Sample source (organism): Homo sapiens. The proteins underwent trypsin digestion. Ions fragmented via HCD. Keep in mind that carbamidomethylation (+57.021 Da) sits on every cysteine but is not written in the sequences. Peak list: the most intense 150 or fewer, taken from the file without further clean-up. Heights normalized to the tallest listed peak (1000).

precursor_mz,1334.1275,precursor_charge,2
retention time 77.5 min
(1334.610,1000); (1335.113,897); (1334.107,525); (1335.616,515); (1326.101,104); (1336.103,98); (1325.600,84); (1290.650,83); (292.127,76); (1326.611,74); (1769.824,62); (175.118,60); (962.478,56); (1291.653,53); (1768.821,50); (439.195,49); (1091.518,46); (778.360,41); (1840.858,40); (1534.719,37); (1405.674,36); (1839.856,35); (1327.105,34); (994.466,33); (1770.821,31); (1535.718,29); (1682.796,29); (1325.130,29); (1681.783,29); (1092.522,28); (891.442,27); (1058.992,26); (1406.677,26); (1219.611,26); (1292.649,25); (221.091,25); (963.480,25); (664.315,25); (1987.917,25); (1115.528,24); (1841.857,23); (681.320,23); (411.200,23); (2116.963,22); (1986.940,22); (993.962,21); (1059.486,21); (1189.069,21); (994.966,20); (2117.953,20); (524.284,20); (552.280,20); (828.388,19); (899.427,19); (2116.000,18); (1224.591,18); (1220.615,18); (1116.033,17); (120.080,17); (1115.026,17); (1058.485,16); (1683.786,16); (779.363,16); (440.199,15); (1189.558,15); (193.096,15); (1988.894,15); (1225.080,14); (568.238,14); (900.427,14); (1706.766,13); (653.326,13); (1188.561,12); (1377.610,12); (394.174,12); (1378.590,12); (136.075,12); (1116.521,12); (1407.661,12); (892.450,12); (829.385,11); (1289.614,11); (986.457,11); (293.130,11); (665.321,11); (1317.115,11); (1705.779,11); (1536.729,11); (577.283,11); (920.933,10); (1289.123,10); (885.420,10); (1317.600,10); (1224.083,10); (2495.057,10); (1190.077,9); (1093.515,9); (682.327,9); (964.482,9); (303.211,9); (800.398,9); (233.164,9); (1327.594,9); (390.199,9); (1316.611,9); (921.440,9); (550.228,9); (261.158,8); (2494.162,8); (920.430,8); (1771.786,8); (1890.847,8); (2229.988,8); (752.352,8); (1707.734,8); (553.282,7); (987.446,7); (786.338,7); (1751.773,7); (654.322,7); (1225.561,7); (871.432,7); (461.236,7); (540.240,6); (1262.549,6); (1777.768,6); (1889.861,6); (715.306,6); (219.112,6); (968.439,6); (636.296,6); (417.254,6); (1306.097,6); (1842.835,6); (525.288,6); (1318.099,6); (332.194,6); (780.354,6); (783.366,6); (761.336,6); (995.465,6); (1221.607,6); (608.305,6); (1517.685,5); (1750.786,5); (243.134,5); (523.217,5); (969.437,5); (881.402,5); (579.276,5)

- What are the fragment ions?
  [(120.08, "immonium F"), (136.08, "immonium Y"), (175.12, "y1"), (193.10, "a2"), (219.11, "int AF"), (221.09, "b2"), (233.16, "int FI-CO"), (243.13, "int IE"), (261.16, "int FI"), (292.13, "b3"), (293.13, "b3 isotope"), (303.21, "y2"), (332.19, "int AFI"), (390.20, "int FIE"), (411.20, "a4"), (417.25, "y3"), (439.20, "b4"), (440.20, "b4 isotope"), (461.24, "int AFIE"), (524.28, "a5"), (525.29, "a5 isotope"), (552.28, "b5"), (553.28, "b5 isotope"), (577.28, "y4"), (653.33, "a6"), (664.32, "y5"), (665.32, "y5 isotope"), (681.32, "b6"), (682.33, "b6 isotope"), (761.34, "y6-NH3"), (778.36, "y6"), (779.36, "y6 isotope"), (780.35, "b14-NH3^2+"), (800.40, "a7"), (828.39, "b7"), (829.39, "b7 isotope"), (871.43, "a8"), (891.44, "y7"), (892.45, "y7 isotope"), (899.43, "b8"), (900.43, "b8 isotope"), (920.43, "y16^2+"), (920.93, "y16^2+ isotope"), (921.44, "y16^2+ 2nd isotope"), (962.48, "y8"), (963.48, "y8 isotope"), (964.48, "y8 2nd isotope"), (968.44, "b9-H2O"), (969.44, "b9-H2O isotope"), (986.46, "b9"), (993.96, "y17^2+"), (994.47, "y17^2+ isotope"), (994.97, "y17^2+ 2nd isotope"), (995.47, "y17^2+ 3rd isotope"), (1058.49, "y18^2+"), (1058.99, "y18^2+ isotope"), (1059.49, "y18^2+ 2nd isotope"), (1091.52, "y9"), (1092.52, "y9 isotope"), (1115.03, "y19^2+"), (1115.53, "y19^2+ isotope"), (1116.03, "y19^2+ 2nd isotope"), (1188.56, "y20^2+"), (1189.07, "y20^2+ isotope"), (1219.61, "y10"), (1220.62, "y10 isotope"), (1221.61, "y10 2nd isotope"), (1224.08, "y21^2+"), (1224.59, "y21^2+ isotope"), (1290.65, "y11"), (1291.65, "y11 isotope"), (1292.65, "y11 2nd isotope"), (1325.60, "parent-NH3^2+"), (1326.10, "parent-NH3^2+ isotope"), (1326.61, "parent-NH3^2+ 2nd isotope"), (1327.11, "parent-NH3^2+ 3rd isotope"), (1405.67, "y12"), (1406.68, "y12 isotope"), (1517.69, "y13-NH3"), (1534.72, "y13"), (1535.72, "y13 isotope"), (1536.73, "y13 2nd isotope"), (1681.78, "y14"), (1682.80, "y14 isotope"), (1683.79, "y14 2nd isotope"), (1705.78, "b15"), (1768.82, "y15"), (1769.82, "y15 isotope"), (1770.82, "y15 2nd isotope"), (1839.86, "y16"), (1840.86, "y16 isotope"), (1841.86, "y16 2nd isotope"), (1986.94, "y17")]

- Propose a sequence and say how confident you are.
  GYAFIEFASFEDAKEALNSCNKR
Estimated probability: 99%